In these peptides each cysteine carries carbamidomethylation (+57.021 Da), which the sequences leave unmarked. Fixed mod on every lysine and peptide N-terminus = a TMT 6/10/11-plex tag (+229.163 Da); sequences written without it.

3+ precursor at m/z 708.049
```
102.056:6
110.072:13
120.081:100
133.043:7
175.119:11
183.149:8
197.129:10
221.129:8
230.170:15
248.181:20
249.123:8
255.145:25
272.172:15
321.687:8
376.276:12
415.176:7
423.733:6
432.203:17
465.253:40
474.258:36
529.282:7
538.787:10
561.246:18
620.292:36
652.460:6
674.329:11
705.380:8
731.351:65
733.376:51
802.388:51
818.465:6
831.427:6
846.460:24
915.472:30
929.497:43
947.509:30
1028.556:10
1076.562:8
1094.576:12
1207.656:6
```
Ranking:
1. ETCLITFLLAGIECPR - 99%
Molecular formula: C91[13C]4H157N22[15N]O27S2
Intensity explained: 77%
Bond coverage: 13 of 15
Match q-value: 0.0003
Observed mass: 2121.125 Da
Labelled peaks:
```
102.056:6 imm(E)
110.072:13 ?
120.081:100 imm(F)
133.043:7 imm(C(cam))
175.119:11 y1
183.149:8 ?
197.129:10 ?
221.129:8 int TF-CO
230.170:15 whole tag
248.181:20 ?
249.123:8 int TF
255.145:25 y2-NH3
272.172:15 y2
321.687:8 ?
376.276:12 ?
415.176:7 y3-NH3
423.733:6 ?
432.203:17 y3
465.253:40 ?
474.258:36 ?
529.282:7 ?
538.787:10 ?
561.246:18 y4
620.292:36 b3
652.460:6 ?
674.329:11 y5
705.380:8 a4
731.351:65 y6
733.376:51 b4
802.388:51 y7
818.465:6 a5
831.427:6 ?
846.460:24 b5
915.472:30 y8
929.497:43 b6-H2O
947.509:30 b6
1028.556:10 y9
1076.562:8 b7-H2O
1094.576:12 b7
1207.656:6 b8
```

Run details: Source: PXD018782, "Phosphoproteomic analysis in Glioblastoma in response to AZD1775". Source organism: Homo sapiens. Proteins were proteolysed with trypsin. Dissociation method: HCD.